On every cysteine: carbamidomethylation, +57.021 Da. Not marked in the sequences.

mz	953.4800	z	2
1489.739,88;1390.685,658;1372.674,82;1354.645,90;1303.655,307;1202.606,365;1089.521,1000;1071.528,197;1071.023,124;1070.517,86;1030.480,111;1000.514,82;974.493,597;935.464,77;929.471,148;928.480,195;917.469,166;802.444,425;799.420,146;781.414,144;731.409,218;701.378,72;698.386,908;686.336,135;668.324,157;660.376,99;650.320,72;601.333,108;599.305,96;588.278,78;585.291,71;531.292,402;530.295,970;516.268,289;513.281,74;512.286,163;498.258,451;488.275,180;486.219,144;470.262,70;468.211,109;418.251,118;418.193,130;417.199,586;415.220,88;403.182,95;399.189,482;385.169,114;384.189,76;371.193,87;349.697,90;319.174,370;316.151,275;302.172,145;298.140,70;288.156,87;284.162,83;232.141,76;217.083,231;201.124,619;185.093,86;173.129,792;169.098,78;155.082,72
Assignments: 232.141 (y2), 319.174 (y3), 660.376 (y6), 731.409 (y7), 802.444 (y8), 917.469 (y9), 974.493 (y10), 1089.521 (y11), 1202.606 (y12), 1303.655 (y13), 1390.685 (y14), 201.124 (b2), 302.172 (b3), 417.199 (b4), 516.268 (b5), 1372.674 (y14-H2O), 284.162 (b3-H2O), 399.189 (b4-H2O), 498.258 (b5-H2O), 585.291 (b6-H2O), 686.336 (b7-H2O), 799.420 (b8-H2O), 173.129 (a2), 488.275 (a5), 217.083 (internal-TD), 288.156 (internal-VST), 298.140 (internal-VTD-H2O), 316.151 (internal-VTD), 403.182 (internal-TDVS), 415.220 (internal-VTDV)
Sequence: TVTDVSTIDGN[Deamidated]AAELVSGR - very high, 99%
Mods: deamidation on N11; Error: +6.7 ppm; Share of listed intensity explained: 62%; Bonds covered: 14 of 18; Measured neutral mass: 1904.945 Da; Residues the ladder does not order: T1-V2, E14-V16, G18-R19

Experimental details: Organism of origin: Homo sapiens. The fragmentation method was HCD.